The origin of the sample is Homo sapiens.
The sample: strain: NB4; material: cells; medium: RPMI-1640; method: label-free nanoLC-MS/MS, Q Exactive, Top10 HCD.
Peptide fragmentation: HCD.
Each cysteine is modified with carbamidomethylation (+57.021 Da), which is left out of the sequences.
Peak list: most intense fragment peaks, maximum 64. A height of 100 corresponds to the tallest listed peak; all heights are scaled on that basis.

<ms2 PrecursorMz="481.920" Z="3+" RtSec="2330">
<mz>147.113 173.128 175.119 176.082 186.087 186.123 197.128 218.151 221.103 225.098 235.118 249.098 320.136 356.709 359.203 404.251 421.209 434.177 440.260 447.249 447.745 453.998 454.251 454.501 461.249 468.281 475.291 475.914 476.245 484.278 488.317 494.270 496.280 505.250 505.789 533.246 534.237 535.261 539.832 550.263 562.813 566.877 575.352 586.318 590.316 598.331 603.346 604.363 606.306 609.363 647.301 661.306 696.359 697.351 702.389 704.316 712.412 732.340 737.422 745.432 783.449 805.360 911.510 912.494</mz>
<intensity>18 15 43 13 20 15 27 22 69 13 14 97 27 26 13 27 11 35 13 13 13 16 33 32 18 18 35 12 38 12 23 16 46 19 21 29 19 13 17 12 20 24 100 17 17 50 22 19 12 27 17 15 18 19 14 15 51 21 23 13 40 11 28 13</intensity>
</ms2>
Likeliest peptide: (pyro)-QHANVQAHSSLIR
Match probability: 99%
Alternatives: none in contention
Modifications: cyclisation to pyroglutamate on the N-terminus | Chemical formula: C61H98N22O19 | Share of listed intensity explained: 52% | Bond coverage: 9 of 12 | Protein's organism: Homo sapiens | Order not shown by the fragments: Q1-H2, S10-I12
Fragment annotation: 175.12 -> y1; 488.32 -> y4; 575.35 -> y5; 712.41 -> y6; 356.71 -> y6++; 783.45 -> y7; 911.51 -> y8; 505.79 -> y9++; 562.81 -> y10++; 598.33 -> y11++; 249.10 -> b2; 320.14 -> b3; 434.18 -> b4; 533.25 -> b5; 661.31 -> b6; 732.34 -> b7; 447.25 -> y8-H2O++; 447.75 -> y8-NH3++; 221.10 -> a2; 505.25 -> a5; 475.91 -> p-H2O+++; 476.25 -> p-NH3+++; 186.09 -> int(AN); 225.10 -> int(HS)